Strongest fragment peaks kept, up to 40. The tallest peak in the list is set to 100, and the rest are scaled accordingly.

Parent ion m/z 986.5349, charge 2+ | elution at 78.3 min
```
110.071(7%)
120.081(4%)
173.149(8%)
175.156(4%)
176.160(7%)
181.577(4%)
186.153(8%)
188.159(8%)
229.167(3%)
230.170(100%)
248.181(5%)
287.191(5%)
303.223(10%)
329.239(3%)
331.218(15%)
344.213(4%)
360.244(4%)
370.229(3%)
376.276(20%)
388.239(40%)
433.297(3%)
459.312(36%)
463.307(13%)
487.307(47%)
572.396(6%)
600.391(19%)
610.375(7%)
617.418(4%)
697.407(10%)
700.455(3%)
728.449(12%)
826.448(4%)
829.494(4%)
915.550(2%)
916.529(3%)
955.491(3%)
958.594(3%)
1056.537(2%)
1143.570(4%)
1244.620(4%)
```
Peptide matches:
1) [+229.1629]-TGVIQTSTEQ[+0.9840]SFSK[+229.1629]: confident
PTMs: a TMT 6/10/11-plex tag on the N-terminus, deamidation on Q10 and a TMT 6/10/11-plex tag on K14; Chemical formula: C80[13C]8H144N18[15N]2O30; Error: -0.7 ppm; Matched intensity: 83%; Cleavages seen: 13 of 13; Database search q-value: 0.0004; Protein: Microtubule-associated protein 2 (Map2, P20357); Protein positions: 466-479; Taxon: Mus musculus; Order not shown by the fragments: none
Identified fragments: 376.28 (y1+); 463.31 (y2+); 610.38 (y3+); 697.41 (y4+); 826.45 (y5+); 955.49 (y6+); 1056.54 (y7+); 1143.57 (y8+); 1244.62 (y9+); 331.22 (b1+); 388.24 (b2+); 487.31 (b3+); 600.39 (b4+); 728.45 (b5+); 829.49 (b6+); 916.53 (b7+); 370.23 (b2-H2O+); 303.22 (a1+); 360.24 (a2+); 459.31 (a3+); 572.40 (a4+); 700.46 (a5+); 120.08 (immonium F); 230.17 (tag ion)

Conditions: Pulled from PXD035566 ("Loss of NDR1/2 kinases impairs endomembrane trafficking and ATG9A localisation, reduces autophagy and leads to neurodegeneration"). This one is from Mus musculus. Hippocampus lysis, trypsin digestion, TMT 10-plex labelling, pooling, C18 cleanup, sequential TiO2/Fe-NTA phosphoenrichment (flow-through for total proteome), high-pH reversed-phase fractionation; DDA on Orbitrap Eclipse with HCD MS2 or SPS MS3. Sample conditions: strain: C57BL/6J background; material: hippocampus; time: postnatal day 20; extract: total proteome (phospho-enrichment flow-through), high-pH reversed-phase fraction; tmt mix: 5 control and 5 Ndr1/2 double knockout hippocampi; fraction: high-pH fraction 4. Peptides were generated by digestion with trypsin. The instrument was Orbitrap Eclipse, and the fragmentation method was HCD.